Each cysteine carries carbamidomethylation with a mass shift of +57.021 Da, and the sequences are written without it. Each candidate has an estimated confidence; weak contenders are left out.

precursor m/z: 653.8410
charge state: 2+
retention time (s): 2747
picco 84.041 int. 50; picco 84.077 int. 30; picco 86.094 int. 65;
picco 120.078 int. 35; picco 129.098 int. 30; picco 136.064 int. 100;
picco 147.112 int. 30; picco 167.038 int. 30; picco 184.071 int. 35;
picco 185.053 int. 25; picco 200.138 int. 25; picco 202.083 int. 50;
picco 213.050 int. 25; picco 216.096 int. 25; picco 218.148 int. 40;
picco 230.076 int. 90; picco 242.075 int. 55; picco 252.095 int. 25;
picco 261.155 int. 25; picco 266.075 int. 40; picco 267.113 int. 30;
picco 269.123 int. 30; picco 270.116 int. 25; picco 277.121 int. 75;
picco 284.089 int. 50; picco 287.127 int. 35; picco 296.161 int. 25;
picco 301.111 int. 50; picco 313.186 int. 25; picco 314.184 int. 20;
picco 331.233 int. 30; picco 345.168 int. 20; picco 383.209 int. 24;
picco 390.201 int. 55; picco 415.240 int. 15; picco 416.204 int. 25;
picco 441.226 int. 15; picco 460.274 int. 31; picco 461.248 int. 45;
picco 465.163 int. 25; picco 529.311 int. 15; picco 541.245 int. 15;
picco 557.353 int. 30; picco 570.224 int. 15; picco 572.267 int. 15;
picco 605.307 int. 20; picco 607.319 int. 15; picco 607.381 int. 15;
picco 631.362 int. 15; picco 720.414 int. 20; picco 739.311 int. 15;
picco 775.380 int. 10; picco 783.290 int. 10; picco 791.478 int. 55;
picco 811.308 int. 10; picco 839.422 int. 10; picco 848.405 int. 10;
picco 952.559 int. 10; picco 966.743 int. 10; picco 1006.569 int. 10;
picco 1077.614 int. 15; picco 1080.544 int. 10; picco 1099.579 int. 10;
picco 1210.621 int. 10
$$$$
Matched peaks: 147.112 is y1 | 218.148 is y2 | 331.233 is y3 | 460.274 is y4 | 720.414 is y6 | 791.478 is y7 | 1006.569 is y9 | 1077.614 is y10 | 230.076 is b2 | 301.111 is b3 | 200.138 is y2-H2O | 213.050 is b2-NH3 | 284.089 is b3-NH3 | 570.224 is b6-NH3 | 202.083 is a2 | 313.186 is int. QAL | 390.201 is int. LFE | 84.041 is immonium E-H2O | 86.094 is immonium L/I | 120.078 is immonium F
Putative peptide: NDASQALFEIAK [almost certain]
Elemental formula: C57H91N15O20; Theoretical neutral mass: 1305.6565 Da; Precursor error: +8.4 ppm; Explained intensity: 41%; Bonds covered: 8 of 11; Stretches of unproven order: N1-D2, S4-Q5, L7-F8

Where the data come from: The proteins underwent trypsin digestion.